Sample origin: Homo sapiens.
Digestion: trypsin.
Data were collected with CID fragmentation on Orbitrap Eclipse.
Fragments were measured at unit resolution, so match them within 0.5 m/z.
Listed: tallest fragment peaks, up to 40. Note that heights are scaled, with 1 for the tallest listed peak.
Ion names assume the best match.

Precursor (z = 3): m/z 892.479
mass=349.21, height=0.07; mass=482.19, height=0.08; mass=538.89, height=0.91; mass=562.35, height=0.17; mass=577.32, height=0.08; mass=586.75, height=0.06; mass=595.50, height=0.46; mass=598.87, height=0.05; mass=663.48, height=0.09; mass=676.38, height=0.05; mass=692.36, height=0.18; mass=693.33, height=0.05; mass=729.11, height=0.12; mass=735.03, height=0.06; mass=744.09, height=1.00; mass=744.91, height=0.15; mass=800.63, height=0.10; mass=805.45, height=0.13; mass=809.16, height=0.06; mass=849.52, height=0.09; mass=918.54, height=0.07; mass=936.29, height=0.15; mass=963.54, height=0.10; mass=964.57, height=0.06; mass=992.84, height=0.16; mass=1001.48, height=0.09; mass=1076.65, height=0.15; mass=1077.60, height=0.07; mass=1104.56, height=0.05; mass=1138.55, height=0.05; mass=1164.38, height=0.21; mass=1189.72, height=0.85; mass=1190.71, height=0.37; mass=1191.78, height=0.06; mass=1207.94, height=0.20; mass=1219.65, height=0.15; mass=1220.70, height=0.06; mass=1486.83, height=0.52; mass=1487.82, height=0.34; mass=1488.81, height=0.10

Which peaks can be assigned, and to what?
349.21 → y3 +SSR
577.32 → y5 +DI
692.36 → y6 +D
805.45 → y7 +L
918.54 → y8 +L
1104.56 → y9 +W
1219.65 → y10 +D
1486.83 → y13 +PGI
744.09 → y13(2+)
800.63 → y14(2+) +L
562.35 → b3 +(tmtpro)-SAV
663.48 → b4 +T
849.52 → b6 +GE
963.54 → b7 +N
1076.65 → b8 +L
538.89 → b8(2+)
1189.72 → b9 +L
595.50 → b9(2+)
729.11 → b12(2+) +PGI
936.29 → b15(2+) +DWL
992.84 → b16(2+) +L
1164.38 → b19(2+) +DDI
1207.94 → b20(2+) +S
735.03 → y13-H2O(2+)
693.33 → y6 iso1
964.57 → b7 iso1
1077.60 → b8 iso1
1190.71 → b9 iso1
1220.70 → y10 iso1
1487.82 → y13 iso1

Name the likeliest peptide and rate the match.
(tmtpro)-SAVTGENLLPGIDWLLDDISSR
Probability correct: 0.99

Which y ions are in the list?
y3, y5, y6, y7, y8, y9, y10, y13 and y14.

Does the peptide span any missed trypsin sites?
No missed sites.